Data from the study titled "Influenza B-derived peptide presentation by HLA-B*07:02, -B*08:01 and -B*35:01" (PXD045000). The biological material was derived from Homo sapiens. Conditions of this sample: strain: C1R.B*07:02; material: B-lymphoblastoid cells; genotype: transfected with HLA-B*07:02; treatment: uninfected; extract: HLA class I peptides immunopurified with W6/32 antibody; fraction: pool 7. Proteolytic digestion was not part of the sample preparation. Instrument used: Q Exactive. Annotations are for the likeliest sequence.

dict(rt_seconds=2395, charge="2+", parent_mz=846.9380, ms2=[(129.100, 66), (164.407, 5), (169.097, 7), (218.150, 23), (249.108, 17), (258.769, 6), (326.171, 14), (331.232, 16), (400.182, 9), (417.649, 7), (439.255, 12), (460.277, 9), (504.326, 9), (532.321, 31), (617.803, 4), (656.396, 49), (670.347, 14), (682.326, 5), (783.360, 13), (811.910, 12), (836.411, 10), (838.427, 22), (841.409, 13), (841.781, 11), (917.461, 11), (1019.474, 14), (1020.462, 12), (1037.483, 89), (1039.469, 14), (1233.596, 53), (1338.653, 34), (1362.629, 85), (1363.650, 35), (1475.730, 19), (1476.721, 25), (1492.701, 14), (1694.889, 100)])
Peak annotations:
218.15  y2
331.23  y3
460.28  y4
656.40  y6
169.10  b2
1037.48  b9
1233.60  b11
1362.63  b12
1475.73  b13
1019.47  b9-18
1020.46  b9-17
838.43  precursor-17^2
326.17  int PVE
439.26  int PVEI
Top hit: APINFHQNDPVEIKA 0.90
Elemental formula: C76H117N21O23
Theoretical neutral mass: 1691.8631 Da
Intensity explained: 48%
Precursor neutral mass: 1691.861 Da